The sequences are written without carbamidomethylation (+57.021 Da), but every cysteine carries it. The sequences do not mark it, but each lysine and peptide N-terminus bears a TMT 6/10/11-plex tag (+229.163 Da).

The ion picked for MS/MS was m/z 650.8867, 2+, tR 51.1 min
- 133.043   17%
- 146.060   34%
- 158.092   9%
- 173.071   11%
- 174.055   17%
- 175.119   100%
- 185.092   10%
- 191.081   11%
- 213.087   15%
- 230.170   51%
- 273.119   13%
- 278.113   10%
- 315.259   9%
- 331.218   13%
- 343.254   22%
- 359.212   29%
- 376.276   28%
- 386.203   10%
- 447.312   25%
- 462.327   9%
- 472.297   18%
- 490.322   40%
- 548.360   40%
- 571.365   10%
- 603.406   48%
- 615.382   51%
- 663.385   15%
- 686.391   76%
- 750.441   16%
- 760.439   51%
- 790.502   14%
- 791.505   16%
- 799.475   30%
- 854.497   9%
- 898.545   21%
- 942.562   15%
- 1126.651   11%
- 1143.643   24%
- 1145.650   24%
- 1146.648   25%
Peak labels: 158.092 (y1-NH3), 175.119 (y1), 230.170 (tag ion), 273.119 (y2-NH3), 331.218 (a1), 359.212 (b1), 386.203 (y3-NH3), 472.297 (b2), 571.365 (b3), 615.382 (y5), 686.391 (b4), 799.475 (b5), 898.545 (b6), 942.562 (y8), 1126.651 (b8)
First choice: EIVDIVLDR, probability 99%
Modifications: only the fixed ones
Chemical formula: C55[13C]4H102N13[15N]O18
Precursor error: -1.0 ppm
Explained intensity: 46%
Bond coverage: 7 of 8
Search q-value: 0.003
From protein: Tubulin alpha chain (TUBA, A0A1L1WPD3)
Precursor neutral mass: 1299.759 Da
Order not fixed by the main ion series: L7-D8

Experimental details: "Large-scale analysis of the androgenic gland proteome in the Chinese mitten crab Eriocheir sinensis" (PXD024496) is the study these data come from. Taxon: Eriocheir sinensis. Androgenic glands ground in liquid nitrogen, sonicated in lysis buffer, proteins digested; peptides likely fractionated and analysed by LC-MS/MS on a Q Exactive HF. The protein sample was treated with trypsin for digestion. Instrument = Q Exactive HF; fragmentation = HCD.